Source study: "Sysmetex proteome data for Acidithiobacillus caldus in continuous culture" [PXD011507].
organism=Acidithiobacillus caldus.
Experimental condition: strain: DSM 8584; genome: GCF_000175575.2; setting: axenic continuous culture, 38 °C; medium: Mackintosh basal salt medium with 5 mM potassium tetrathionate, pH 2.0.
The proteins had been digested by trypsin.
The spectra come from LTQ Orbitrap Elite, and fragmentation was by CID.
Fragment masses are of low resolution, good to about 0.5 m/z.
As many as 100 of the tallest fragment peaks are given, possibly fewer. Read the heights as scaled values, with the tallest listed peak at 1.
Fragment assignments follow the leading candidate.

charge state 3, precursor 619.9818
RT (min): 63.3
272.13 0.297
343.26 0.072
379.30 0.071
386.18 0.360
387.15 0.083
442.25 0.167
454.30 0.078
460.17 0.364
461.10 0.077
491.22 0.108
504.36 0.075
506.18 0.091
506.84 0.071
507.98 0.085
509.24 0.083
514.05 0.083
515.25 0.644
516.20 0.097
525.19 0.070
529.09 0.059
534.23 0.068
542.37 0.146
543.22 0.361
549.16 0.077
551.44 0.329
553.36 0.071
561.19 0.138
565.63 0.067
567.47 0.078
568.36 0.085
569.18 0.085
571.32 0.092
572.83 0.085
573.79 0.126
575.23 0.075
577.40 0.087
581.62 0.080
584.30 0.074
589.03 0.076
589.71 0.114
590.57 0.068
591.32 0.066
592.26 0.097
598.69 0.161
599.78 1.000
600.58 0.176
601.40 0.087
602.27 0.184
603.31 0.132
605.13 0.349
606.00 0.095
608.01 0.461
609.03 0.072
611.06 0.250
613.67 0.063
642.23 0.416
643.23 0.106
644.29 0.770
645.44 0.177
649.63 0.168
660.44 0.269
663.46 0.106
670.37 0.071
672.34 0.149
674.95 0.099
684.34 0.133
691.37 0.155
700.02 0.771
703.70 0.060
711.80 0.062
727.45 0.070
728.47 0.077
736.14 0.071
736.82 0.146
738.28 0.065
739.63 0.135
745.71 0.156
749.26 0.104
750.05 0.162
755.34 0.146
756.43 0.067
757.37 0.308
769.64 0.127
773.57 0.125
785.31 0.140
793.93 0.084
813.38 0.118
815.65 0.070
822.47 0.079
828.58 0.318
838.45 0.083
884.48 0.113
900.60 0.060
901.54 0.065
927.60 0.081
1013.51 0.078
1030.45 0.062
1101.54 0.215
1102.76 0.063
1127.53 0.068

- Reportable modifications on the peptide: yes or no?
  No.

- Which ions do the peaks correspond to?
  599.78 = y(10) 2+ | 700.02 = y(12) 2+ | 644.29 = y(5) | 515.25 = y(4) | 608.01 = b(12) 2+ | 642.23 = b(7)-H2O | 460.17 = b(5) | 543.22 = y(9) 2+ | 386.18 = y(3) | 551.44 = b(11) 2+ | 828.58 = y(15) 2+ | 757.37 = y(6) | 272.13 = y(2) | 660.44 = b(7) | 1101.54 = b(11) | 645.44 = y(5) 13C | 649.63 = y(11) 2+ | 442.25 = b(9)-H2O 2+ or b(5)-H2O | 672.34 = b(13) 2+ | 755.34 = b(8)-H2O | 736.82 = b(14) 2+ | 542.37 = b(11)-H2O 2+ | 561.19 = b(6) | 663.46 = b(13)-H2O 2+ | 643.23 = b(7)-H2O 13C | 516.20 = y(4) 13C | 793.93 = b(15) 2+ | 1013.51 = b(10)-NH3 | 461.10 = b(5) 13C | 506.84 = b(10)-H2O 2+ | 756.43 = b(8)-H2O 13C | 901.54 = b(9) | 1030.45 = b(10)

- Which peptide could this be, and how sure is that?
  - SDSAVTVLQEALEENPR - high

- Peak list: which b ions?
  b5, b6, b7, b9, b10, b11, b12, b13, b14 and b15.

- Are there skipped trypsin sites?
  Missed cleavages: none.